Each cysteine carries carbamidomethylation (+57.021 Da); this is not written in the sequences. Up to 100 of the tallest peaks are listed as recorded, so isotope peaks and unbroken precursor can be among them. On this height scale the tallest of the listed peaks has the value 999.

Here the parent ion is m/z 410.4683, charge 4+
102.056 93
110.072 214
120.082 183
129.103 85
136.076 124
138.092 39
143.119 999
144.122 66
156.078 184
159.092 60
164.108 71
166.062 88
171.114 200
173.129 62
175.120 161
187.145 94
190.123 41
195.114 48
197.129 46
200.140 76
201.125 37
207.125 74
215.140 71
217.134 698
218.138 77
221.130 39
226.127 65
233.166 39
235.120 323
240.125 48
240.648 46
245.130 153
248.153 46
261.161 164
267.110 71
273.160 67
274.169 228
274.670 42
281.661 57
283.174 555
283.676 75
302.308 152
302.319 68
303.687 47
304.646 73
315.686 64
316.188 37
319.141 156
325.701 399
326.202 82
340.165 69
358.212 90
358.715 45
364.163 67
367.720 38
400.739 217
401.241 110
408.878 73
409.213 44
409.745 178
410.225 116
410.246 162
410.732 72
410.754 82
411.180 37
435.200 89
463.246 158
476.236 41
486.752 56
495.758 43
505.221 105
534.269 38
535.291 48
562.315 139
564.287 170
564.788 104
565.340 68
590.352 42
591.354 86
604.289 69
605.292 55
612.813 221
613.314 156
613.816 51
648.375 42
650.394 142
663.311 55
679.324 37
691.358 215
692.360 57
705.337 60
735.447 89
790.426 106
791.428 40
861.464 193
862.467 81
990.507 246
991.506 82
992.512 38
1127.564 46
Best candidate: GLPFPHEAVEVCKR [99%]
Error: +5.7 ppm
Explained intensity: 39%
Bonds covered: 10 of 13
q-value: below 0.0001
From protein: A-kinase anchoring protein 1 (AKAP1, E1BMU6)
Position in protein: 143-156
Taxon: Bos taurus
Measured neutral mass: 1637.844 Da
Stretches of unproven order: G1-L2, P3-F4, C12-K13
Assignments:
| m/z | ion |
|---|---|
| 102.056 | immonium E |
| 110.072 | immonium H |
| 120.082 | immonium F |
| 143.119 | a2 |
| 144.122 | a2 isotope |
| 171.114 | b2 |
| 175.120 | y1 |
| 281.661 | y4 2+ |
| 358.212 | internal LPF |
| 364.163 | internal PHE |
| 435.200 | internal PHEA |
| 463.246 | y3 |
| 486.752 | y8-H2O 2+ |
| 495.758 | y8 2+ |
| 534.269 | internal PHEAV |
| 562.315 | y4 |
| 564.287 | y9 2+ |
| 564.788 | y9 2+ isotope |
| 612.813 | y10 2+ |
| 613.314 | y10 2+ isotope |
| 613.816 | y10 2+ 2nd isotope |
| 663.311 | internal PHEAVE |
| 679.324 | internal PFPHEA |
| 691.358 | y5 |
| 692.360 | y5 isotope |
| 790.426 | y6 |
| 791.428 | y6 isotope |
| 861.464 | y7 |
| 862.467 | y7 isotope |
| 990.507 | y8 |
| 991.506 | y8 isotope |
| 992.512 | y8 2nd isotope |
| 1127.564 | y9 |

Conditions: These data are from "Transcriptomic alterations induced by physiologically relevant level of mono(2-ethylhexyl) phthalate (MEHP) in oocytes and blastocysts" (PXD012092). The sample derives from Bos taurus. Conditions of this sample: material: in vitro matured oocytes (pool of 200). Enzymatic digestion was performed using trypsin. Data acquired on Q Exactive.